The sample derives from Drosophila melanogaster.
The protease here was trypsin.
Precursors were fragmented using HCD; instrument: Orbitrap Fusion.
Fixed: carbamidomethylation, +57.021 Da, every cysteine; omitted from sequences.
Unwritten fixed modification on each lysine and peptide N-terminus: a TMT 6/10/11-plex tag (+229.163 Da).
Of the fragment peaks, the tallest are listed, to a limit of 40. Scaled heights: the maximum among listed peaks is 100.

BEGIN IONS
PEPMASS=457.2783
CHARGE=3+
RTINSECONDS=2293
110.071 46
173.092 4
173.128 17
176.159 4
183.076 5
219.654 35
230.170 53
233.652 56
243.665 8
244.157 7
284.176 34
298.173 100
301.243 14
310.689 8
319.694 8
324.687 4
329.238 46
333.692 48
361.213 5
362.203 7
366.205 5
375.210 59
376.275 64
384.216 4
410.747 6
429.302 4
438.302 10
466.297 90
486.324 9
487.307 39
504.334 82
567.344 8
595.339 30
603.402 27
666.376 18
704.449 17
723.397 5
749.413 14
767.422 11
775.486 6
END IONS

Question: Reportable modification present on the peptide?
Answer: No, there is none to report.

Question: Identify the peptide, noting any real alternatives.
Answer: VHEATVQK - secure

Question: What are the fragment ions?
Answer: 298.173 is b3²⁺, 466.297 is b2, 504.334 is y2, 376.275 is y1, 375.210 is b5-H2O²⁺, 233.652 is b2²⁺, 230.170 is intact tag, 333.692 is b4²⁺, 329.238 is b1, 110.071 is imm. H, 487.307 is y2-NH3, 595.339 is b3, 603.402 is y3, 666.376 is b4, 704.449 is y4, 749.413 is b5-H2O, 301.243 is a1, 767.422 is b5, 438.302 is a2, 486.324 is y2-H2O, 567.344 is a3, 244.157 is y2-NH3²⁺, 775.486 is y5, 173.092 is int AT, 324.687 is b4-H2O²⁺, 384.216 is b5²⁺

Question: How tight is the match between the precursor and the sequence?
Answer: We calculate m/z 457.2783, so the error is 0.0 ppm.

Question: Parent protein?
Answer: hydroxyacylglutathione hydrolase (CG4365-RC, H1UUD4), residues 329 to 336; the same sequence is also encoded elsewhere (other genes: 1).

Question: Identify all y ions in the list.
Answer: y1, y2, y3, y4 and y5.

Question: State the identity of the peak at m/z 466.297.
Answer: That peak, m/z 466.297, is b2: the first 2 residues (VH), charge 1+.